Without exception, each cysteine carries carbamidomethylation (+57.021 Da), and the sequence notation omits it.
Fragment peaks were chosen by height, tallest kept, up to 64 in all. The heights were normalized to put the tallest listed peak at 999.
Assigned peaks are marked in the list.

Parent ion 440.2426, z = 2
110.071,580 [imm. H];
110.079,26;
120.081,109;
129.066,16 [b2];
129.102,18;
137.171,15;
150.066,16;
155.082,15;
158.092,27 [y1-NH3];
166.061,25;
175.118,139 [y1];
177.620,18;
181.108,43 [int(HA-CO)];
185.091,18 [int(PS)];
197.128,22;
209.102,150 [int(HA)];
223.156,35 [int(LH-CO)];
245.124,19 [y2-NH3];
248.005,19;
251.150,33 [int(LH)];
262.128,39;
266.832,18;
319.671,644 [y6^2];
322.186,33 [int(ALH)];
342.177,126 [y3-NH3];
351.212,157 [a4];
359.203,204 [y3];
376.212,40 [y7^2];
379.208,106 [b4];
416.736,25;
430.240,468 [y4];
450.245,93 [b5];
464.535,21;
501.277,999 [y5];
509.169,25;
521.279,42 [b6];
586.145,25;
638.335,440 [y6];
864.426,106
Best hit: GALHAAPSR - firm, 99%
Modifications: none; Calculated monoisotopic mass: 878.4722 Da; Bond coverage: 6 of 8; Measured neutral mass: 878.471 Da; Order taken from the database: G1-A2, P7-S8

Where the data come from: Taxon: Homo sapiens. Acquired with HCD fragmentation.